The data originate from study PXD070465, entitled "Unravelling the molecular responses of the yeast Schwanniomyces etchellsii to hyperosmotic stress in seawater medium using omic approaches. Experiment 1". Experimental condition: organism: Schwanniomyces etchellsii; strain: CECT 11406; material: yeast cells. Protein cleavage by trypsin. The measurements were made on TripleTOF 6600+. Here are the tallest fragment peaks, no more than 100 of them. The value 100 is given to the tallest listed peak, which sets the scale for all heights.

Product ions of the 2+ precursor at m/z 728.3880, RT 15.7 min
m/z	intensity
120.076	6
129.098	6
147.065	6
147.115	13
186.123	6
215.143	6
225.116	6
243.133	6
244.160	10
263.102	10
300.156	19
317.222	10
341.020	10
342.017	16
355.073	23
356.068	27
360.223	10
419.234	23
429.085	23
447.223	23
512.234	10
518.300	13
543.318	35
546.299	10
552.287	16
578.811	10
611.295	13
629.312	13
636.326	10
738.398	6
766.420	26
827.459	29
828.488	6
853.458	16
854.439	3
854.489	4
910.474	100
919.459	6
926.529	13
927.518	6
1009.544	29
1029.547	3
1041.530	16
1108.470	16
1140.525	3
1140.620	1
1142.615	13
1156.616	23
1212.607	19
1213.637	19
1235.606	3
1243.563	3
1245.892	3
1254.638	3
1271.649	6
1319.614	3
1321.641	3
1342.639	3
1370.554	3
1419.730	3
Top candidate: LADFVGSTIHGNPK
Conf.: 90%
Modified residues: none | Theoretical neutral mass: 1454.7518 Da | Precursor mass error: +6.6 ppm | Bonds covered: 10 of 13 | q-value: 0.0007 | Order not fixed by the main ion series: L1-A2, T8-I9, G11-N12
Identified fragments: 147.115 (y1); 552.287 (y5); 766.420 (y7); 853.458 (y8); 910.474 (y9); 1009.544 (y10); 1156.616 (y11); 578.811 (y11²⁺); 1271.649 (y12); 636.326 (y12²⁺); 300.156 (b3); 447.223 (b4); 546.299 (b5); 1041.530 (b10); 1212.607 (b12); 518.300 (a5); 263.102 (internal DF)